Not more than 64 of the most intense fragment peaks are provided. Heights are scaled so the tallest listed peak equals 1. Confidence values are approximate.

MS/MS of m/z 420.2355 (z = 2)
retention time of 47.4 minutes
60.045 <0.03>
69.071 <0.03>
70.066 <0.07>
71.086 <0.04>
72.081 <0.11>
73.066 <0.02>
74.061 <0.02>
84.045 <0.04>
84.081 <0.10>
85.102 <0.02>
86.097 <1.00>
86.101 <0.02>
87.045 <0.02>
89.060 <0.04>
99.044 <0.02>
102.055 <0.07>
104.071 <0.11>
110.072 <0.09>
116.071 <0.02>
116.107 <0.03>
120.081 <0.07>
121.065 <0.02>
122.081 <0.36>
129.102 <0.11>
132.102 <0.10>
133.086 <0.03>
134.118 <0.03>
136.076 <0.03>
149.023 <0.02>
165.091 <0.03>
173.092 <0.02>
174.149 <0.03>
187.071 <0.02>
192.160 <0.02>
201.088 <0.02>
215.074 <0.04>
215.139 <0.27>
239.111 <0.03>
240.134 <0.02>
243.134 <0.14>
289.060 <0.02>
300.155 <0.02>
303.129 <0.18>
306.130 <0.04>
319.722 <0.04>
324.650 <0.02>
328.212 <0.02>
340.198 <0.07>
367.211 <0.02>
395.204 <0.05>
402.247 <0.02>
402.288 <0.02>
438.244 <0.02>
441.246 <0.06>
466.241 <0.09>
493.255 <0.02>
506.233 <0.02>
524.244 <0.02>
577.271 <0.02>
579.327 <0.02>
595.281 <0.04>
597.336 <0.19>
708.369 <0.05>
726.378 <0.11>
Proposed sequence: IEGVTHAL - firm
Modified residues: none; Chemical formula: C37H62N10O12; Calculated mass: 838.4549 Da; Mass error: +1.9 ppm; Explained intensity: 54%; Bond coverage: 6 of 7; Protein: Bifunctional glutamate/proline--tRNA ligase (EPRS1, P07814); Residues: 387-394; Neutral mass: 838.456 Da
Annotation:
* 72.081 = immonium V
* 74.061 = immonium T
* 84.045 = immonium E-H2O
* 86.097 = immonium L/I
* 102.055 = immonium E
* 110.072 = immonium H
* 132.102 = y1
* 187.071 = internal EG
* 215.139 = a2
* 243.134 = b2
* 300.155 = b3
* 340.198 = y3
* 395.204 = internal GVTH
* 441.246 = y4
* 579.327 = y6-H2O
* 597.336 = y6
* 708.369 = b7
* 726.378 = y7

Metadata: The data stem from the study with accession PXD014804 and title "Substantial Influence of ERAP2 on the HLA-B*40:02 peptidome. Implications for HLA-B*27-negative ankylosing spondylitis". The sample originates from Homo sapiens. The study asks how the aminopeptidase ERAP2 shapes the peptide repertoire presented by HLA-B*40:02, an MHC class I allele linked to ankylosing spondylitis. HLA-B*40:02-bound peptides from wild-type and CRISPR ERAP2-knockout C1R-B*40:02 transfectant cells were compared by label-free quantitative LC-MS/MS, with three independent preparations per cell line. Sample details: strain: HMy2.C1R transfected with HLA-B*40:02; material: B lymphoblastoid cells; extract: HLA class I-bound peptides (W6/32 immunoaffinity, acid elution). Protease treatment was omitted before the peptides were measured. The spectra come from Q Exactive, and fragmentation was by HCD.